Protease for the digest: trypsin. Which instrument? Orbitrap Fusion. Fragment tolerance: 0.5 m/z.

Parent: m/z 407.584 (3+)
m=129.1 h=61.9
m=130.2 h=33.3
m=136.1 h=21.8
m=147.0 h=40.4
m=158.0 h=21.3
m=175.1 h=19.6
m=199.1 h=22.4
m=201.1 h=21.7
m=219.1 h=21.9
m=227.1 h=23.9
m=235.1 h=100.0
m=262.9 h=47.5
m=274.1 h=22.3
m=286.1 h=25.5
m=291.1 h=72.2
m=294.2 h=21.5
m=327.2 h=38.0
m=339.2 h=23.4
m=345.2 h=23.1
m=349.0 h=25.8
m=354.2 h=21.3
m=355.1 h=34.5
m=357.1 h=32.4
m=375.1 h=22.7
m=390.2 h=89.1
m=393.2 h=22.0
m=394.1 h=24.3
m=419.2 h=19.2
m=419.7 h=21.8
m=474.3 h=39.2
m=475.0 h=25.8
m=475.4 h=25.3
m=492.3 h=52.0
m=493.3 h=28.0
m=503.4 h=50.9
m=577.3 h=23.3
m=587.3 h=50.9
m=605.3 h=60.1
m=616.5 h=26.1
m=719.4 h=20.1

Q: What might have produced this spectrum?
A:
1. HPSAVLLLVGSK - very high, 99%

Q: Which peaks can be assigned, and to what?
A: 129.1 (y1-H2O), 147.0 (y1), 235.1 (b2), 274.1 (y3-NH3), 291.1 (y3), 294.2 (b6-H2O++ or a3), 375.1 (b4-H2O), 390.2 (y4), 393.2 (b4), 474.3 (b5-H2O), 492.3 (b5), 503.4 (y5), 605.3 (b6), 616.5 (y6)

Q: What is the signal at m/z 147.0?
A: m/z 147.0 is y1: the last residue (K), charge 1+.

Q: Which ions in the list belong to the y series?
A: y1, y3, y4, y5 and y6.

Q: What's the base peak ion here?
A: The identity of the m/z 235.1 peak is b2: the first 2 residues (HP), charge 1+.

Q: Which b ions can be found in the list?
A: b2, b4, b5 and b6.